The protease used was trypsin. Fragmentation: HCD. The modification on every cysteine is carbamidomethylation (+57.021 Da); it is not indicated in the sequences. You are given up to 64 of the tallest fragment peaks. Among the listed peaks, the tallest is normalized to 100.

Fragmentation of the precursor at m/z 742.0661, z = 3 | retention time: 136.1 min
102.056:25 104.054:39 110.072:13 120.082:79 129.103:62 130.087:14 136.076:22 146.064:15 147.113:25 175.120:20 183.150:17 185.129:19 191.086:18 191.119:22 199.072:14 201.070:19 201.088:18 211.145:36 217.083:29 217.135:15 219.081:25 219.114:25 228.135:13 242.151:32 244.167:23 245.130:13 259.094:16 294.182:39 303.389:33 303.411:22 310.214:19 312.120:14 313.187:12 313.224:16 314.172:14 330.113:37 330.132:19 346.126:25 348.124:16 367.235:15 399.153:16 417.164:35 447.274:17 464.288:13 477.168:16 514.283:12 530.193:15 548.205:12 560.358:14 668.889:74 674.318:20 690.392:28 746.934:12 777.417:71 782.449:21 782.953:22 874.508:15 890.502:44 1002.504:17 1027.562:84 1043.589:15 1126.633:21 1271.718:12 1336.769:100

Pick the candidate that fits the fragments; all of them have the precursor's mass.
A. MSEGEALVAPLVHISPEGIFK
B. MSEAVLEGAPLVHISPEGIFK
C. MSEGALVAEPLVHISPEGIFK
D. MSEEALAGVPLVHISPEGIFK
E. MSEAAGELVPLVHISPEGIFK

MSEEALAGVPLVHISPEGIFK, listed as D. Matching b and y ions: 13 for A, 13 for B, 13 for C, 18 for D and 13 for E.

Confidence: 99%
Peak assignments: 1336.769: y12, 1027.562: y9, 120.082: Imm-F, 668.889: y12++, 777.417: y7, 129.103: y1-H2O, 890.502: y8, 104.054: Imm-M, 294.182: y2, 330.113: b3-H2O, 211.145: internal PL, 417.164: internal SEEA, 242.151: internal LAG, 217.083: internal SE, 690.392: y6, 102.056: Imm-E, 147.113: y1, 346.126: internal SEE, 219.081: b2, 782.953: y15++ 13C, 1126.633: y10, 782.449: y15++, 310.214: internal VPL, 185.129: internal AL, 201.070: b2-H2O, 330.132: internal EEA, 201.088: internal EA, 191.086: a2, 447.274: internal PLVH, 183.150: internal PL-CO, 259.094: internal EE, 477.168: b4, 348.124: b3, 367.235: internal GVPL, 874.508: y17++, 530.193: b5-H2O, 130.087: y1-NH3, 199.072: internal SE-H2O, 312.120: internal EEA-H2O, 314.172: internal EAL, 560.358: internal PLVHI, 228.135: internal AGV, 464.288: y4, 110.072: Imm-H, 514.283: y9++, 313.187: internal ALAG, 548.205: b5, 746.934: y14++